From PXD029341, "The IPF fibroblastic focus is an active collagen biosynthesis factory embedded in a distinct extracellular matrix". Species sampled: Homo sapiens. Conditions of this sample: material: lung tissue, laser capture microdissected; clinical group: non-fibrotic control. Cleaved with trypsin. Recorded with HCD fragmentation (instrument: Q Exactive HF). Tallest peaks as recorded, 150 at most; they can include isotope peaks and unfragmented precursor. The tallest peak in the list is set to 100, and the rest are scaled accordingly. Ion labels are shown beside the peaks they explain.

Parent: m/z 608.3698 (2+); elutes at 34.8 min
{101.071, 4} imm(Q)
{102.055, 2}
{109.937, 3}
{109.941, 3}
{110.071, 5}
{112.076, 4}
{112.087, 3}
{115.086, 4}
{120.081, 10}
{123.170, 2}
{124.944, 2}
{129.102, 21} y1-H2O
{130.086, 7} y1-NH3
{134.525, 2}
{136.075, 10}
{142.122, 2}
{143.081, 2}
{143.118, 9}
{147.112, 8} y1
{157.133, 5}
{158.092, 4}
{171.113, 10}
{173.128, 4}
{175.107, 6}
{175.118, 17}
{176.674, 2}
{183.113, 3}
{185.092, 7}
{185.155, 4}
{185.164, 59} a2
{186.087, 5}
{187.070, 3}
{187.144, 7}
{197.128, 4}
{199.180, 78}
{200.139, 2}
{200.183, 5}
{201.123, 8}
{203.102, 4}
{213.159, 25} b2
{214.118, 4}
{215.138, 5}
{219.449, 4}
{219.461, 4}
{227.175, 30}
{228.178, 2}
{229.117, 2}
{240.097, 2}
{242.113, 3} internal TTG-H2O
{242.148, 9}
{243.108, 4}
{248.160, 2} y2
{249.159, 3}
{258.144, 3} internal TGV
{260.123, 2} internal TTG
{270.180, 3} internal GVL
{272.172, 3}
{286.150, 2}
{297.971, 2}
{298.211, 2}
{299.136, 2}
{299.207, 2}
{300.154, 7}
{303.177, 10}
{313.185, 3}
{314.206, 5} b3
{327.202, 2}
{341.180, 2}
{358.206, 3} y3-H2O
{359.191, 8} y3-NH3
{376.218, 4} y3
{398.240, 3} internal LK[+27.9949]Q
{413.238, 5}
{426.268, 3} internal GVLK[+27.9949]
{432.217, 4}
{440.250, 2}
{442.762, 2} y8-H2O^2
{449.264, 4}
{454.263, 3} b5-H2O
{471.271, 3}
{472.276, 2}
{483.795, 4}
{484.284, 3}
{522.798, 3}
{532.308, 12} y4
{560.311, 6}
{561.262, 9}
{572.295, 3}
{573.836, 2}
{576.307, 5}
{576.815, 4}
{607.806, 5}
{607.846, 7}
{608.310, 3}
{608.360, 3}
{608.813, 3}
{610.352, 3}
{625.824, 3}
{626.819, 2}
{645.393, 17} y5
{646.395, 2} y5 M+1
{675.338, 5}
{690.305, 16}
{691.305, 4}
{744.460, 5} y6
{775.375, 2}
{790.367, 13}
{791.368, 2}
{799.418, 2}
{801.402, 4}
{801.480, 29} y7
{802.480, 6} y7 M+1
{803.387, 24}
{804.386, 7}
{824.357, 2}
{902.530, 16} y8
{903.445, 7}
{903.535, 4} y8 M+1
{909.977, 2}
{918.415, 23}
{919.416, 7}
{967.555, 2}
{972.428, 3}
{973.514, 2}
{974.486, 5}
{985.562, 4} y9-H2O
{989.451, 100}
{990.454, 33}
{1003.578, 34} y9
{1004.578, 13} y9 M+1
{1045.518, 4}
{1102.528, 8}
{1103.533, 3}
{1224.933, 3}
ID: LVTTGVLK[+27.9949]QTK
Estimated confidence: 90%
Formula: C54H98N14O17
Theoretical neutral mass: 1214.7234 Da
Explained intensity: 30%
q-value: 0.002
Protein match: Histone H1.0 (H1-0, P07305)
Position in protein: 75-85
Neutral mass: 1214.725 Da
Order taken from the database: L1-V2